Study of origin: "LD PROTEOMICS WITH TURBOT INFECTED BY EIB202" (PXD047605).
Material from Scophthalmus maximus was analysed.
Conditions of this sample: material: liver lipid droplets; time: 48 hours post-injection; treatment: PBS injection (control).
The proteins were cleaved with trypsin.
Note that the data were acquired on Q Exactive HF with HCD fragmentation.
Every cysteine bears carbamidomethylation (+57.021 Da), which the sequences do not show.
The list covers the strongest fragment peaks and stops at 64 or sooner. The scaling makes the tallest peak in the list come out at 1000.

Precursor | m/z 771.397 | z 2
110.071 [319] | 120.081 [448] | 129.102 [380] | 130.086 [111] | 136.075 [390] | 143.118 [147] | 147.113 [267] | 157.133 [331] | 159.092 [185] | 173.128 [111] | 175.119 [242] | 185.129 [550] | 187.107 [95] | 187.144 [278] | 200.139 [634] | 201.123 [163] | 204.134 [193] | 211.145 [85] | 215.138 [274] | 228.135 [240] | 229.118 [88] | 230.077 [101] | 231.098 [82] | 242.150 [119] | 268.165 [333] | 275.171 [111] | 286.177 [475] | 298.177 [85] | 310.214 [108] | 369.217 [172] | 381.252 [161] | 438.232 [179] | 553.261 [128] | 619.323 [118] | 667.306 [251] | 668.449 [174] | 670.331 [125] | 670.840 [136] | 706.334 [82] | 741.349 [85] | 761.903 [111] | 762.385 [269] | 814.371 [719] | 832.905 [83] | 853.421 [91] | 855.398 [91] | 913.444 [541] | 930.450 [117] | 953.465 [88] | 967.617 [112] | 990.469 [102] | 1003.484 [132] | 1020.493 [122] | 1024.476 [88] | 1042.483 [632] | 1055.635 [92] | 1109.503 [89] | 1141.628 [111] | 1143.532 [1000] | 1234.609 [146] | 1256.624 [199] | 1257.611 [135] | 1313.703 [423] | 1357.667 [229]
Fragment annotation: 1143.532 [y10], 814.371 [y7], 1042.483 [y9], 185.129 [b2], 913.444 [y8], 286.177 [b3], 120.081 [F immonium], 136.075 [Y immonium], 129.102 [y1-H2O], 268.165 [b3-H2O], 157.133 [a2], 187.144 [internal TL-CO], 215.138 [internal TL], 762.385 [precursor-H2O++], 147.113 [y1], 667.306 [y6], 1357.667 [y12], 1256.624 [y11], 204.134 [y2], 438.232 [y4], 201.123 [internal EV-CO], 381.252 [b4-H2O], 553.261 [y5], 670.331 [y12-H2O++], 275.171 [y3], 130.086 [y1-NH3], 230.077 [internal ND], 187.107 [y2-NH3], 229.118 [internal EV], 1024.476 [y9-H2O], 231.098 [internal TE]
Leading candidate: IATLTEVFNDYAGK
Assignment confidence: 0.99
Modified residues: none
Monoisotopic mass: 1540.7773 Da
Intensity explained: 64%
Bonds covered: 12 of 13
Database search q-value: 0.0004
Order not shown by the fragments: I1-A2